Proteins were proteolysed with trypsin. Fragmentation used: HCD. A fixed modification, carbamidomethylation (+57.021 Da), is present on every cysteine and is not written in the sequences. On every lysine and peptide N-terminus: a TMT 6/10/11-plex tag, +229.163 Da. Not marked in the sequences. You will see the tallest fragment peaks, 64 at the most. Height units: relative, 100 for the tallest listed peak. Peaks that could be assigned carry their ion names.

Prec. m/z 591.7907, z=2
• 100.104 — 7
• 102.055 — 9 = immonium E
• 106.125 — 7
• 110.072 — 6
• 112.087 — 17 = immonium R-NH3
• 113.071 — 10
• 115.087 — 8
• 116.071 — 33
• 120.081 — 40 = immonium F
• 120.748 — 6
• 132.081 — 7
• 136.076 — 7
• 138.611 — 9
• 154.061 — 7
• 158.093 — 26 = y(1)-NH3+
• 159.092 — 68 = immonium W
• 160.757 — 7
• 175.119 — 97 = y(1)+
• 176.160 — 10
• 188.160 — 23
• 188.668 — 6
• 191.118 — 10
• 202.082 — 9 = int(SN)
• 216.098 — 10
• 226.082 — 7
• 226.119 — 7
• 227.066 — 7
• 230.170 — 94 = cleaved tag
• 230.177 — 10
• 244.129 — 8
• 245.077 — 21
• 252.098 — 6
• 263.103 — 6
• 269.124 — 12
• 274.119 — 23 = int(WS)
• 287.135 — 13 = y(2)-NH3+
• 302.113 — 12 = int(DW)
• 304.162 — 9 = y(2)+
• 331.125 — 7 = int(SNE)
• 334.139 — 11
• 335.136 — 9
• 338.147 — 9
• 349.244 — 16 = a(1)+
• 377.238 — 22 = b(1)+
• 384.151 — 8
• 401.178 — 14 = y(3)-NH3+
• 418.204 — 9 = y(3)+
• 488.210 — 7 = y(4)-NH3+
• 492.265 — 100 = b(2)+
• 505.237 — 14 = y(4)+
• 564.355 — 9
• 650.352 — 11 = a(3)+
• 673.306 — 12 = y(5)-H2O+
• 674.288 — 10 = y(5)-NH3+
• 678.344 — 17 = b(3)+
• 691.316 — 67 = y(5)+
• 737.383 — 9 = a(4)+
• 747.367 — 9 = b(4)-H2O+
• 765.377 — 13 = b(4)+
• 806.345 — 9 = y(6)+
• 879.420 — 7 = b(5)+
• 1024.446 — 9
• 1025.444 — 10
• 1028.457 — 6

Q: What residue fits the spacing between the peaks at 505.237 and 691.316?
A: A difference of 186.079 is observed; it matches tryptophan (W), residue mass 186.079.

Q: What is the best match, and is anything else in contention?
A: {"FDWSNER": "99%"}

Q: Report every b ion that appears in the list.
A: b1, b2, b3, b4 and b5.

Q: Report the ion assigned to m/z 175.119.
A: The signal at m/z 175.119 corresponds to y(1)+, namely the last residue (R), charge 1+.

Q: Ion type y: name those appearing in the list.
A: y1, y2, y3, y4, y5 and y6.